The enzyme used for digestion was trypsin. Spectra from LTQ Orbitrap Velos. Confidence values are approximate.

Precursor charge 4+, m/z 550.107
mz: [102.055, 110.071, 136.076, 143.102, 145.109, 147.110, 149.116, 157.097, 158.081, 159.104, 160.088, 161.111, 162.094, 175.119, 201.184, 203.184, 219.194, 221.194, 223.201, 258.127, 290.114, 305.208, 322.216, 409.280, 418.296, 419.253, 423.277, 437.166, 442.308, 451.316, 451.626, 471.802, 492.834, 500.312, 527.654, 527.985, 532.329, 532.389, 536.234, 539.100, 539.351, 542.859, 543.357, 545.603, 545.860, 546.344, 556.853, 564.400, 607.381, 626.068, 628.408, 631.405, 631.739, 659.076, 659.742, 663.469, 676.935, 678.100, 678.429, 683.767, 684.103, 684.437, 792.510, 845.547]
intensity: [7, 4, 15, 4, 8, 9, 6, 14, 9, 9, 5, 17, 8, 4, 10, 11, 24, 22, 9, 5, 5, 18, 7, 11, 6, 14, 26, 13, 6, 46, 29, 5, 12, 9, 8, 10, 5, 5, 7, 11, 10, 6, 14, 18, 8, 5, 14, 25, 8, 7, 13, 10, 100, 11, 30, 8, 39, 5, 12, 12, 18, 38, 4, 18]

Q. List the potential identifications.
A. (itraq8)-RLGTLPGLTTK(itraq8)K(itraq8), 99%

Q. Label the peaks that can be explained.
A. 305.208 tag ion, 423.277 b5++, 442.308 y2++, 451.316 y1, 451.626 y7+++, 471.802 b6++, 492.834 y3++, 500.312 b7++, 543.357 y4++, 545.603 p-H2O++++, 556.853 b8++, 607.381 b9++, 628.408 y6++, 676.935 y7++, 845.547 b5

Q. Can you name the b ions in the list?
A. b5, b6, b7, b8 and b9.

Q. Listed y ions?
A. y1, y2, y3, y4, y6 and y7.

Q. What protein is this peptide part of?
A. Small ribosomal subunit protein uS4c (rps4, A0T0H2), residues 14 to 25.